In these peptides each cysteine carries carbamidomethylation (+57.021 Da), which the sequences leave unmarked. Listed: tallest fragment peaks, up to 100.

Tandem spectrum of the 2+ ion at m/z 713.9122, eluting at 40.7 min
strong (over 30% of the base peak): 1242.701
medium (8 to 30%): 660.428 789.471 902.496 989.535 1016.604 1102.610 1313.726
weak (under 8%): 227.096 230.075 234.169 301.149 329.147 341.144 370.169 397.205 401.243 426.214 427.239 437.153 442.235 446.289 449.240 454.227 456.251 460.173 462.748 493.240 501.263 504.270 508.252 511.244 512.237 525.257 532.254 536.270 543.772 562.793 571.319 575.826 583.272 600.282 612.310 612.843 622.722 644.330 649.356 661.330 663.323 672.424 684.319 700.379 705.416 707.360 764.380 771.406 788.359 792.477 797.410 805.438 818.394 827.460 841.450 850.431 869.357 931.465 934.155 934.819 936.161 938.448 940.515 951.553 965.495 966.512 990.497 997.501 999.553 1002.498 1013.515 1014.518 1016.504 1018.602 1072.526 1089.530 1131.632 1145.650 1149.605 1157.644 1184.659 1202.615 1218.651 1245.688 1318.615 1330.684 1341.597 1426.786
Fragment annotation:
| m/z | ion |
|---|---|
| 446.29 | y4 |
| 660.43 | y6 |
| 789.47 | y7 |
| 1016.60 | y9 |
| 1145.65 | y10 |
| 1242.70 | y11 |
| 1313.73 | y12 |
| 525.26 | b5 |
| 999.55 | y9-NH3 |
| 612.84 | y11-H2O++ |
| 850.43 | b8-H2O |
| 1149.61 | b11-H2O |
| 341.14 | int PEN |
| 454.23 | int PENI |
| 583.27 | int PENIE |
| 684.32 | int PENIET |
Call: IAPENIETISVLK 0.99
Monoisotopic mass: 1425.8079 Da; Error: +1.4 ppm; Intensity explained: 47%; Bond coverage: 8 of 12; Protein match: SusC-like TonB-dependent receptor (Fjoh_3337, A5FEL8); Order taken from the database: T8-I9, S10-K13
Likely also present: LLLSAINNWEQK/2 at m/z 714.90, with y7 931.47, y8 1002.50, y9 1089.53, y10 1202.62

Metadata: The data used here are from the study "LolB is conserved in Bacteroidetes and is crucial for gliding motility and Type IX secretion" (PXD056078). The sample analysed here came from Flavobacterium johnsoniae. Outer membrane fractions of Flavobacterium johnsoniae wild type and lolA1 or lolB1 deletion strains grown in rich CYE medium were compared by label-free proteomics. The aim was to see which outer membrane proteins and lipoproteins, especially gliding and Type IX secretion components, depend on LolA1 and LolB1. Proteolytic enzyme: trypsin. Instrument = timsTOF Pro.